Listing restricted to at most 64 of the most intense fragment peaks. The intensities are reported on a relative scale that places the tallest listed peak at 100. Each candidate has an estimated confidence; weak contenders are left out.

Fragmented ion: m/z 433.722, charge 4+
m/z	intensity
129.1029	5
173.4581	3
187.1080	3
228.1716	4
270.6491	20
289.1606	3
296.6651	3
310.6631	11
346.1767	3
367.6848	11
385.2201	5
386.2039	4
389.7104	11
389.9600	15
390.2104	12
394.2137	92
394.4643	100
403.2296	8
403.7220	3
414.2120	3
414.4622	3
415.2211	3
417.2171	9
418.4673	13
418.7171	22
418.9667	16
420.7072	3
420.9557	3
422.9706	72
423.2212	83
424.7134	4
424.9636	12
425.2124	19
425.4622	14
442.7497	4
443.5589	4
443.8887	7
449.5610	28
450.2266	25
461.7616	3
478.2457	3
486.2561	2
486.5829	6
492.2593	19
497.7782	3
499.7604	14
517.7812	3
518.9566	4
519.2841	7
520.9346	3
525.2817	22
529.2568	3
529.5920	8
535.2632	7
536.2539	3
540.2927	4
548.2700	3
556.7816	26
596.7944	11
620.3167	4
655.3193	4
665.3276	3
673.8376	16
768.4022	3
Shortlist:
* (+43.01)-DVKPHNVMIDHQQK - moderate
Marked peaks: y3 at 403.2296 | y4 at 540.2927 | y4^2 at 270.6491 | y5 at 655.3193 | y6 at 768.4022 | y7^2 at 450.2266 | y8^2 at 499.7604 | y9^2 at 556.7816 | y11^2 at 673.8376 | y11^3 at 449.5610 | y12^3 at 492.2593 | y13^3 at 525.2817 | y13^4 at 394.2137 | b3 at 386.2039 | b5 at 620.3167 | b5^2 at 310.6631 | b6^2 at 367.6848 | b7^2 at 417.2171 | b10^2 at 596.7944 | b11^2 at 665.3276 | b11^3 at 443.8887 | b13^3 at 529.2568 | y1-18 at 129.1029 | y3-18 at 385.2201 | y9-17^2 at 548.2700 | y13^4 13C at 394.4643

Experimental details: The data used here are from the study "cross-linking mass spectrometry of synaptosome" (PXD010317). The sample comes from Mus musculus. Recorded for this sample: run type: fraction series; strain: C57BL/6; material: cerebellum; extract: synaptosome fraction; treatment: DSSO cross-linking; fraction: SCX fraction 19. The proteins were cleaved with trypsin. Mass spectrometer: LTQ Orbitrap Elite. Fragmentation method: CID.